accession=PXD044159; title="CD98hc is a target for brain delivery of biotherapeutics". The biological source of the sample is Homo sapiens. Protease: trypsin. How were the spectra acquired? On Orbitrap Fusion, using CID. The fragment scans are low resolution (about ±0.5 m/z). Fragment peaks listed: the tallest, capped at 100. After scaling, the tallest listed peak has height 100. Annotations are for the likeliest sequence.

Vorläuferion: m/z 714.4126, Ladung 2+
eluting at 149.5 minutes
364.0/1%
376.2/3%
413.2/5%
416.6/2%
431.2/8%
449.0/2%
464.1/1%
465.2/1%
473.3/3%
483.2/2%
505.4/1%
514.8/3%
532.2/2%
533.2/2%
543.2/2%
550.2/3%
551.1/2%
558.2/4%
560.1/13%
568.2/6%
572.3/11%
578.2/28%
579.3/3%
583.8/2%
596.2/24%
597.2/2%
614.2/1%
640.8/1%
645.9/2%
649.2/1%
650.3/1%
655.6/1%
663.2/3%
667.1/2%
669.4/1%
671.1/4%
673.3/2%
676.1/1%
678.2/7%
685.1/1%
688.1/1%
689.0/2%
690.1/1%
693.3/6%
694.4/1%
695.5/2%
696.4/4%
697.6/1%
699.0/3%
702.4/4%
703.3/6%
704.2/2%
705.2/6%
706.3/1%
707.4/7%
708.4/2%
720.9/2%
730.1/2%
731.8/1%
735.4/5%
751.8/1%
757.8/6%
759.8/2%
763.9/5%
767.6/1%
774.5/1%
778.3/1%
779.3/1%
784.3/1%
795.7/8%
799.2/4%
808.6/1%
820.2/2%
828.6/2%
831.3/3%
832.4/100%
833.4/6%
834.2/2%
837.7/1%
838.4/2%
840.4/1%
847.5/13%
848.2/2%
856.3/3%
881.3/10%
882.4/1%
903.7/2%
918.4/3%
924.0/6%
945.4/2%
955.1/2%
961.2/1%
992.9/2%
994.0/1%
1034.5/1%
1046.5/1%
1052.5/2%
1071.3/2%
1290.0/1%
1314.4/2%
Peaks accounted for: 376.2 [y1 +K[TMT6plex]] | 572.3 [y3 +PV] | 735.4 [y4 +Y] | 832.4 [y5 +P] | 945.4 [y6 +L] | 473.3 [y6^2+] | 596.2 [b5] | 693.3 [b6 +P] | 856.3 [b7 +Y] | 578.2 [b5-H2O] | 568.2 [a5] | 579.3 [b5-H2O isotope] | 597.2 [b5 isotope] | 694.4 [b6 isotope] | 833.4 [y5 isotope]
Sequence: FSFTLPYPVK[TMT6plex] (confident, 99%)
Mods: a TMT 6/10/11-plex tag on K10 | Error: +3.0 ppm | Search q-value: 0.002 | Observed mass: 1426.811 Da | Order not fixed by the main ion series: F1-T4, P8-V9